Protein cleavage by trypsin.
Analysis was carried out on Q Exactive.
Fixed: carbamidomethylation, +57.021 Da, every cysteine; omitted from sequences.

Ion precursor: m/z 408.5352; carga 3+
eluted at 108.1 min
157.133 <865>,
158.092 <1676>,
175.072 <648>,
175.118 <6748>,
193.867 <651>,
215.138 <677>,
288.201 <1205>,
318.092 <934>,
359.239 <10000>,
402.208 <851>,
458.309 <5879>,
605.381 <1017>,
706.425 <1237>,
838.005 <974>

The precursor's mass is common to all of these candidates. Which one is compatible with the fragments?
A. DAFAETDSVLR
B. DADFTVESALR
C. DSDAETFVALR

Answer: C (DSDAETFVALR). b and y ions matched in the spectrum: 2 for A, 3 for B and 7 for C.

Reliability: near certain
Peak labels:
| m/z | ion |
|---|---|
| 158.092 | y1-NH3 |
| 175.072 | a2 |
| 175.118 | y1 |
| 288.201 | y2 |
| 318.092 | b3 |
| 359.239 | y3 |
| 458.309 | y4 |
| 605.381 | y5 |
| 706.425 | y6 |